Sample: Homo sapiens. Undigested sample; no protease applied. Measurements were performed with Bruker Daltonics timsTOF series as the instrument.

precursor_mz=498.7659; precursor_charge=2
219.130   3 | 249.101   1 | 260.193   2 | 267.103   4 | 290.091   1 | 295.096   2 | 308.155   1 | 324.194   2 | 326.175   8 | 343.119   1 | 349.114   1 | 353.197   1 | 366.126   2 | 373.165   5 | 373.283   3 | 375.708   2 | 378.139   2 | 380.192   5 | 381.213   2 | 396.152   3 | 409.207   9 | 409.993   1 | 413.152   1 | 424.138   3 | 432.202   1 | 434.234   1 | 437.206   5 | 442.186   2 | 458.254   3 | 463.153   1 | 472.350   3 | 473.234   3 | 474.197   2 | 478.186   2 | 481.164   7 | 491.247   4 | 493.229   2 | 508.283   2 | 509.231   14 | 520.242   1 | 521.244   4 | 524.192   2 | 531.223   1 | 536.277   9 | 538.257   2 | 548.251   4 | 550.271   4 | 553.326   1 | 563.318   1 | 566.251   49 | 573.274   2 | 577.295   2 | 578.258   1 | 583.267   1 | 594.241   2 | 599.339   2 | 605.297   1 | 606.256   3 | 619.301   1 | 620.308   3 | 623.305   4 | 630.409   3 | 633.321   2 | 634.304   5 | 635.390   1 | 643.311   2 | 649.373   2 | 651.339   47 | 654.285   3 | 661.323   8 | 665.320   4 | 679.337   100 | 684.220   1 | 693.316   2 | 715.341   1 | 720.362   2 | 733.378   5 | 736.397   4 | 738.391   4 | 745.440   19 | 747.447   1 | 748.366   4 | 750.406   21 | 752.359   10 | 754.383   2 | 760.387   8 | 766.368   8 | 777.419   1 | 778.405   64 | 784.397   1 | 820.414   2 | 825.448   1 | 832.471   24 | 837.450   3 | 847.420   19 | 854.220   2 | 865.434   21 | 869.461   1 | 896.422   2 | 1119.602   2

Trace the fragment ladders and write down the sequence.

Charge 2+ and m/z 498.7659 put the neutral mass of the precursor at 995.517 Da.

b ions in order from the N-terminus, measured from a proton (1.007):
b ion 380.192: +379.185 = an unresolved gap
b ion 509.231: +129.039 = E
b ion 566.251: +57.020 = G
b ion 679.337: +113.086 = L/I
b ion 778.405: +99.068 = V
b ion 865.434: +87.029 = S
Gap between the last b ion and the whole peptide (MH+, less water): 113.08 = L/I

What the steps support is <gap 379.185>EGLVSL; they leave the rest open. L = Leu or Ile.

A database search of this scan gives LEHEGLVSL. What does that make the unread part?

379.185: LEH, 379.186 by calculation
The whole peptide comes to 995.529 Da, against 995.517 measured.

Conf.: 99%
Peak annotations: [(219.13, "y2 +SL"), (380.19, "b3 +LEH"), (509.23, "b4 +E"), (566.25, "b5 +G"), (679.34, "b6 +L"), (778.41, "b7 +V"), (865.43, "b8 +S"), (599.34, "y6-H2O"), (736.40, "y7-H2O"), (548.25, "b5-H2O"), (661.32, "b6-H2O"), (760.39, "b7-H2O"), (847.42, "b8-H2O"), (538.26, "a5"), (651.34, "a6"), (750.41, "a7"), (837.45, "a8"), (249.10, "internal-EH-H2O"), (267.10, "internal-EH"), (378.14, "internal-EHE-H2O"), (396.15, "internal-EHE"), (437.21, "internal-HEGL")]